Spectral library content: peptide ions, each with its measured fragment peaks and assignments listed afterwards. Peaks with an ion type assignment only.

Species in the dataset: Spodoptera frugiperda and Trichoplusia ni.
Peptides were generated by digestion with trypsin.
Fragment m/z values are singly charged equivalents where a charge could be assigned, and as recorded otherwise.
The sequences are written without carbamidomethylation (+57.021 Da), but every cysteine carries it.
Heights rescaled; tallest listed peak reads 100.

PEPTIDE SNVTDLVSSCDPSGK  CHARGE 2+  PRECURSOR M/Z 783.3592
129.102 -- 4 (y1-H2O) / 147.113 -- 3 (y1) / 174.087 -- 4 (a2) / 185.056 -- 9 (b2-NH3) / 185.092 -- 2 (PS internal) / 186.124 -- 5 (y2-H2O) / 201.124 -- 8 (VT internal) / 202.082 -- 100 (b2) / 204.134 -- 9 (y2) / 214.118 -- 3 (NV internal) /
217.082 -- 3 (TD internal) / 229.118 -- 3 (DL internal) / 242.114 -- 2 (PSG internal) / 273.155 -- 6 (a3) / 276.065 -- 3 (CD internal) / 283.140 -- 4 (b3-H2O) / 284.122 -- 3 (b3-NH3) / 291.166 -- 8 (y3) / 298.139 -- 5 (VTD-H2O internal) / 301.150 -- 21 (b3) /
316.150 -- 6 (VTD internal) / 330.166 -- 9 (TDL internal) / 363.097 -- 2 (SCD internal) / 370.209 -- 11 (y4-H2O) / 384.185 -- 4 (b4-H2O) / 385.172 -- 6 (b4-NH3) / 388.219 -- 94 (y4) / 402.198 -- 6 (b4) / 429.235 -- 4 (VTDL internal) / 450.129 -- 5 (SSCD internal) /
485.237 -- 2 (y5-H2O) / 499.214 -- 4 (b5-H2O) / 500.202 -- 4 (b5-NH3) / 503.246 -- 8 (y5) / 517.226 -- 5 (b5) / 602.314 -- 2 (a6) / 612.299 -- 3 (b6-H2O) / 613.284 -- 5 (b6-NH3) / 630.310 -- 6 (b6) / 663.277 -- 8 (y6) /
729.379 -- 2 (b7) / 750.308 -- 14 (y7) / 819.329 -- 3 (y8-H2O) / 837.340 -- 48 (y8) / 918.393 -- 2 (y9-H2O) / 936.408 -- 25 (y9) / 1049.492 -- 11 (y10) / 1164.520 -- 11 (y11) / 1265.568 -- 15 (y12)
Estimated probability: 99%

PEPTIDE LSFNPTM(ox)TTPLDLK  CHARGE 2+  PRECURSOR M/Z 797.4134
120.081 -- 100 (imm(F)) / 129.102 -- 17 (y1-H2O) / 130.086 -- 11 (y1-NH3) / 147.113 -- 22 (y1) / 171.113 -- 9 (PT-CO internal) / 173.129 -- 13 (a2) / 181.097 -- 4 (PT-H2O internal) / 183.113 -- 9 (b2-H2O) / 199.108 -- 9 (PT internal) / 201.123 -- 21 (b2) /
207.113 -- 12 (SF-CO internal) / 212.103 -- 5 (NP internal) / 217.098 -- 11 (SF-H2O internal) / 234.124 -- 9 (FN-CO internal) / 235.107 -- 13 (SF internal) / 242.186 -- 4 (y2-H2O) / 249.090 -- 4 (TM(ox) internal) / 260.197 -- 37 (y2) / 262.119 -- 25 (FN internal) / 326.172 -- 19 (PLD internal) /
328.133 -- 5 (PTM(ox)-H2O internal) / 330.181 -- 23 (b3-H2O) / 346.141 -- 6 (PTM(ox) internal) / 349.151 -- 9 (SFN internal) / 375.225 -- 13 (y3) / 439.256 -- 7 (PLDL internal) / 462.234 -- 6 (b4) / 548.240 -- 6 (PTM(ox)TT internal) / 585.361 -- 57 (y5) / 686.410 -- 11 (y6) /
787.457 -- 16 (y7) / 870.495 -- 8 (y8-CH4SO) / 934.492 -- 11 (y8) / 971.539 -- 7 (y9-CH4SO) / 1017.528 -- 4 (y9-H2O) / 1035.539 -- 12 (y9) / 1068.594 -- 32 (y10-CH4SO) / 1114.583 -- 9 (y10-H2O) / 1132.591 -- 27 (y10) / 1182.637 -- 4 (y11-CH4SO) /
1246.640 -- 5 (y11)
Estimated probability: 99%

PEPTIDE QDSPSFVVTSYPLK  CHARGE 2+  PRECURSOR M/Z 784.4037
120.081 -- 21 (imm(F)) / 129.102 -- 16 (y1-H2O) / 130.086 -- 12 (y1-NH3) / 136.076 -- 19 (imm(Y)) / 147.113 -- 32 (y1) / 157.097 -- 20 (SP-CO internal) / 167.082 -- 19 (SP-H2O internal) / 183.149 -- 16 (PL-CO internal) / 185.092 -- 17 (SP internal) / 201.124 -- 5 (VT internal) /
203.066 -- 6 (DS internal) / 211.144 -- 15 (PL internal) / 216.098 -- 9 (a2) / 226.082 -- 22 (b2-H2O) / 227.066 -- 27 (b2-NH3) / 244.093 -- 37 (b2) / 260.197 -- 11 (y2) / 313.114 -- 19 (b3-H2O) / 314.099 -- 13 (b3-NH3) / 314.150 -- 10 (PSF-H2O internal) /
331.124 -- 19 (b3) / 332.161 -- 12 (PSF internal) / 339.239 -- 6 (y3-H2O) / 357.250 -- 100 (y3) / 411.151 -- 5 (b4-NH3) / 431.231 -- 13 (PSFV internal) / 498.181 -- 8 (b5-NH3) / 520.314 -- 18 (y4) / 530.300 -- 5 (PSFVV internal) / 607.347 -- 13 (y5) /
708.393 -- 30 (y6) / 807.461 -- 38 (y7) / 842.399 -- 4 (b8-H2O) / 906.532 -- 23 (y8) / 1053.599 -- 11 (y9) / 1140.632 -- 11 (y10) / 1237.684 -- 19 (y11) / 1324.712 -- 7 (y12)
Estimated probability: 99%